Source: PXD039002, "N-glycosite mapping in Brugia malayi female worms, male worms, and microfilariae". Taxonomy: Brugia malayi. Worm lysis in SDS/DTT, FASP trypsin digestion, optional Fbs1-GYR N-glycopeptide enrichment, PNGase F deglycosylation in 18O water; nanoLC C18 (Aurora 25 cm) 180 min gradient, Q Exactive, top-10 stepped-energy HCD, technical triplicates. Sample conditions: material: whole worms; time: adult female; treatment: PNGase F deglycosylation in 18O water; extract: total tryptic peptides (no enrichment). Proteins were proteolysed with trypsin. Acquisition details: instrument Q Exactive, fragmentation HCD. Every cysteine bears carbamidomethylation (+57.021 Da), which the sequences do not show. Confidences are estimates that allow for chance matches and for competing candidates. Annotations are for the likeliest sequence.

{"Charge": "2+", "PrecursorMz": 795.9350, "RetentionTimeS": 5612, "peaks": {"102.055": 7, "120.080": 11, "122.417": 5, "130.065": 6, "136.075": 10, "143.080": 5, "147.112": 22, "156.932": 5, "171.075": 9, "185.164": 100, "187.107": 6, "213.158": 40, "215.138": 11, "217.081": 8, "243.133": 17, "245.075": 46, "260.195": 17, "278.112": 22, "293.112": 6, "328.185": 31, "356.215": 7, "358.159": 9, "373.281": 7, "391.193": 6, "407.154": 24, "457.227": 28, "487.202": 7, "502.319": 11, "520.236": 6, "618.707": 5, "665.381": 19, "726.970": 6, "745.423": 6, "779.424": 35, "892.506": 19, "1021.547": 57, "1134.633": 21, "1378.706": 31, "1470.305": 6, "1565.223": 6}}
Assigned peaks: {"102.055": "E immonium", "136.075": "Y immonium", "147.112": "y1", "185.164": "a2", "213.158": "b2", "215.138": "int EI-CO", "217.081": "int DE-CO", "243.133": "int EI", "245.075": "int DE", "260.195": "y2", "278.112": "int NY", "293.112": "int YE", "328.185": "b3", "356.215": "int IEI", "358.159": "int DEI", "373.281": "y3", "391.193": "int INY", "407.154": "int NYE", "457.227": "b4", "487.202": "int DEIE", "502.319": "y4", "520.236": "int EINY", "665.381": "y5", "779.424": "y6", "892.506": "y7", "1021.547": "y8", "1134.633": "y9", "1378.706": "y11"}
Peptide call: LVDEIEINYELIK (near certain)
Mods: none
Theoretical neutral mass: 1589.8552 Da
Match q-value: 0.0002
Organism: Brugia malayi
Neutral mass: 1589.855 Da